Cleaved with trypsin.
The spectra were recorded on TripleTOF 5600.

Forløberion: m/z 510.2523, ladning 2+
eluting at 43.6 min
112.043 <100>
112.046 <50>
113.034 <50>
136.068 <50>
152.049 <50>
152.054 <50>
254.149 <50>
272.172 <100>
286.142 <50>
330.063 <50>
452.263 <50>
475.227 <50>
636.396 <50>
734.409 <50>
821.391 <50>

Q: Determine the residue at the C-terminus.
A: R = arginine.

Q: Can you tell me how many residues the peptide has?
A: 9 amino acid residues.

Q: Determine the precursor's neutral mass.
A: Multiplying (m/z − 1.00728) by 2 gives a neutral mass of 1018.490 Da.

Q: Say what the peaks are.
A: 272.172 y2 +PR, 821.391 y7, 286.142 b3 +TPS, 452.263 y4-98

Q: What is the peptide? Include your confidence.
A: TPSIAPT[Phospho]PR - 95%

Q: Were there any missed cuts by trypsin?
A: None present.

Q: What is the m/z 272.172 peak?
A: m/z 272.172 is labelled y2, which refers to the last 2 residues (PR), charge 1+.

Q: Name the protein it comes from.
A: Uncharacterized protein (CHLRE_03g161750v5, A8IFY7), residues 184 to 192.

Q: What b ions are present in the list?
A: b3.